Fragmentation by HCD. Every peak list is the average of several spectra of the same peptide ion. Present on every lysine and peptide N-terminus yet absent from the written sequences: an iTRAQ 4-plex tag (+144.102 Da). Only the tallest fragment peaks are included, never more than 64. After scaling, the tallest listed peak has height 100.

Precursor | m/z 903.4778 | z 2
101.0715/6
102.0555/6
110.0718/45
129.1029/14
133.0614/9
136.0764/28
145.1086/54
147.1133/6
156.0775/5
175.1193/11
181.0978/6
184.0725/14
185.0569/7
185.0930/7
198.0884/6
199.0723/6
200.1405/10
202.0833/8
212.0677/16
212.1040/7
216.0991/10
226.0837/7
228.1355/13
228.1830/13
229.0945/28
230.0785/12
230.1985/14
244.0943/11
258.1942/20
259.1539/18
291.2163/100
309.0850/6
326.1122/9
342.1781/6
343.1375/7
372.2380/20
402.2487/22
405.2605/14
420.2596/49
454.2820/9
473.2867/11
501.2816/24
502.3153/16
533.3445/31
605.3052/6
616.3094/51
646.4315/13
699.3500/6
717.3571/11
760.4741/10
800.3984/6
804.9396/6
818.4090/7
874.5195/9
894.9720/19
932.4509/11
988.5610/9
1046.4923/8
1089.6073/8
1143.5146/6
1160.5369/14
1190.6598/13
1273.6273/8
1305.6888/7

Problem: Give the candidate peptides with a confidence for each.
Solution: LNEDTTNNNLIEK, near certain

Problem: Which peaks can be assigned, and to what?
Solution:
- y1 +K, 291.2163
- y2 +E, 420.2596
- y3 +I, 533.3445
- y4 +L, 646.4315
- y5 +N, 760.4741
- y6 +N, 874.5195
- y7 +N, 988.5610
- y8 +T, 1089.6073
- y9 +T, 1190.6598
- y10 +D, 1305.6888
- b1 +L, 258.1942
- b2 +N, 372.2380
- b3 +E, 501.2816
- b4 +D, 616.3094
- b5 +T, 717.3571
- b6 +T, 818.4090
- b7 +N, 932.4509
- b8 +N, 1046.4923
- b9 +N, 1160.5369
- b10 +L, 1273.6273
- y2-H2O, 402.2487
- b5-H2O, 699.3500
- b6-H2O, 800.3984
- b9-NH3, 1143.5146
- a1, 230.1985
- a3, 473.2867
- p-NH3^2+, 894.9720
- internal TN-H2O, 198.0884
- internal NL-CO, 200.1405
- internal TN, 216.0991
- internal NE-H2O, 226.0837
- internal NL, 228.1355
- internal NN, 229.0945
- internal NE, 244.0943
- internal NNL, 342.1781
- internal NNN, 343.1375
- immonium E, 102.0555
- tag ion, 145.1086

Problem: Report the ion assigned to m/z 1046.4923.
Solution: m/z 1046.4923 is identified as b8, representing the first 8 residues (LNEDTTNN), charge 1+.

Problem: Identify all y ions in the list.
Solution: y1, y2, y3, y4, y5, y6, y7, y8, y9 and y10.

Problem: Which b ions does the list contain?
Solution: b1, b2, b3, b4, b5, b6, b7, b8, b9 and b10.